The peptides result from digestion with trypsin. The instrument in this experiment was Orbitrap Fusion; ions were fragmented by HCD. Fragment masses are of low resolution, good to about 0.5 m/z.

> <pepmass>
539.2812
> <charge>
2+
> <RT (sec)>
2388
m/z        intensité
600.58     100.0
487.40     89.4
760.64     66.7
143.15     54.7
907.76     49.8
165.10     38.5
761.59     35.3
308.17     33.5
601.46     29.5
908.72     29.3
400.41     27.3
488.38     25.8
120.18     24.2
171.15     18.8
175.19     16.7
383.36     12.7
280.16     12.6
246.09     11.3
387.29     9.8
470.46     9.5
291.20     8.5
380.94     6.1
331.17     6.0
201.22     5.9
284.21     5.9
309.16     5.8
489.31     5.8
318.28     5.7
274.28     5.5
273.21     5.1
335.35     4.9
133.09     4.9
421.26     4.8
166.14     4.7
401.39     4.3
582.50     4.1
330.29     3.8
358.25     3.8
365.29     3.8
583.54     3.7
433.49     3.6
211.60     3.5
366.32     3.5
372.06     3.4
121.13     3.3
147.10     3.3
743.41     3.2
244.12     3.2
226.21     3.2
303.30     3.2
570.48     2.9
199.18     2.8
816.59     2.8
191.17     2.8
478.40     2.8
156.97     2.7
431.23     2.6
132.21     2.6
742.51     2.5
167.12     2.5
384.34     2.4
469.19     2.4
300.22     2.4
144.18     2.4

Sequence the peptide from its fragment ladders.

The 2+ precursor at m/z 539.2812 corresponds to a neutral mass of 1076.548 Da.

From the C-terminus, the y series, with water plus one proton (19.018) as its origin:
y1 175.19: +156.17 = R
y2 303.30: +128.11 = K/Q
y3 400.41: +97.11 = P
y4 487.40: +86.99 = S
y5 600.58: +113.18 = L/I
y6 760.64: +160.06 = C(+57.02)
y7 907.76: +147.12 = F
Remaining mass between the last y ion and MH+: 169.80 = possibly A + V, or G + L/I (order not shown)

From the N-terminus, the b series, with one proton (1.007) as its origin:
b2 171.15: +170.14 = possibly A + V, or G + L/I (order not shown)
b3 318.28: +147.13 = F
b4 478.40: +160.12 = C(+57.02)

Combined: [170.14 Da]FC[+57.0215]LSP(K/Q)R. These steps give only the mass of each gap. L is written for L/I.

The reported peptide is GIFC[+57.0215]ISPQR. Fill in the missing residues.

- GI: calculated 170.106, observed 170.14
The whole peptide comes to 1076.544 Da, against 1076.548 measured.

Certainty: 0.99
What each peak is:
mz,ion
120.18,immonium F
143.15,a2
171.15,b2
175.19,y1
300.22,b3-H2O
303.30,y2
318.28,b3
383.36,y3-NH3
384.34,y3-NH3 13C
400.41,y3
401.39,y3 13C
470.46,y4-NH3
478.40,b4
487.40,y4
488.38,y4 13C
582.50,y5-H2O
600.58,y5
601.46,y5 13C
742.51,y6-H2O
743.41,y6-NH3
760.64,y6
761.59,y6 13C
907.76,y7
908.72,y7 13C